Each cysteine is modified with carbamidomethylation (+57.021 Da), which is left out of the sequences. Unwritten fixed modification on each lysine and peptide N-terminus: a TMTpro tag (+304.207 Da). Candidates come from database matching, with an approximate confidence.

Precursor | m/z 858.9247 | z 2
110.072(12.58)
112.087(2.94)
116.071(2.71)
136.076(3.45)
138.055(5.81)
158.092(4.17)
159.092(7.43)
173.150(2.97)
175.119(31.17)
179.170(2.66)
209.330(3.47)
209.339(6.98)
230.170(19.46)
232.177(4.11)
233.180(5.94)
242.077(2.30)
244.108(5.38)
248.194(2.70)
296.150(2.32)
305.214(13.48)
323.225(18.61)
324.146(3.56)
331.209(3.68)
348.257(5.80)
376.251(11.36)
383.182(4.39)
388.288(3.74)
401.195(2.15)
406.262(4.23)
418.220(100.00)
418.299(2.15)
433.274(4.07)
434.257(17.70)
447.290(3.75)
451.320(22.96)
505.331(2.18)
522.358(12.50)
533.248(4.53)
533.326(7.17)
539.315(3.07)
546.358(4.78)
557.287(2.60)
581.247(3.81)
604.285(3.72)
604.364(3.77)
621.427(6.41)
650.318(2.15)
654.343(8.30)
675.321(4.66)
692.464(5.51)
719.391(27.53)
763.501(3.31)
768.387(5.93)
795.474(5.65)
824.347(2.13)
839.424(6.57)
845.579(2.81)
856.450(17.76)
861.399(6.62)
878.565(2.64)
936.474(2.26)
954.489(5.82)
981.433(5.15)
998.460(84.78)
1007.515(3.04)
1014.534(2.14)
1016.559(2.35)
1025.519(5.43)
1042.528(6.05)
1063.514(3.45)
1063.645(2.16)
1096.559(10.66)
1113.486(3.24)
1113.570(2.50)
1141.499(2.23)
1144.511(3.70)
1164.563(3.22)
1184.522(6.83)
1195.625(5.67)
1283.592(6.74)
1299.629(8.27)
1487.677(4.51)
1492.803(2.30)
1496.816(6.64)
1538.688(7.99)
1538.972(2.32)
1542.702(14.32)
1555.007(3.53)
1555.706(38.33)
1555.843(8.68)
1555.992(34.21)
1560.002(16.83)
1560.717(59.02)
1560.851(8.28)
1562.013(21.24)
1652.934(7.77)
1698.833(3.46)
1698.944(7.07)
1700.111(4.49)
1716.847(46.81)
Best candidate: EVADHWAADGWR
Confidence in the match: confident, 99%
Mods: only the fixed ones; Theoretical neutral mass: 1715.8341 Da; Matched intensity: 47%; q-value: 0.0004; Source protein: Calmegin (CLGN, O14967); Neutral mass: 1715.835 Da; Order taken from the database: G10-W11
Assignments:
110.07  imm. H
112.09  imm. R-NH3
158.09  y1-NH3
159.09  imm. W
175.12  y1
244.11  GW internal
296.15  HW-CO internal
305.21  tag ion
324.15  HW internal
401.20  y3-NH3
406.26  a1
418.22  y3
434.26  b1
505.33  a2
533.25  y4
533.33  b2
557.29  b7++
604.29  y5
604.36  b3
650.32  b9++
675.32  y6
719.39  b4
856.45  b5
861.40  y7
981.43  y8-NH3
998.46  y8
1014.53  a6
1042.53  b6
1113.49  y9
1113.57  b7
1184.52  y10
1283.59  y11
1299.63  b9
1716.85  prec

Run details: The biological source of the sample is Homo sapiens. Proteins were cut into peptides with trypsin. MS/MS acquired on Q Exactive HF-X. Multiply charged fragments may be listed at their singly charged m/z, since the data were charge-deconvoluted.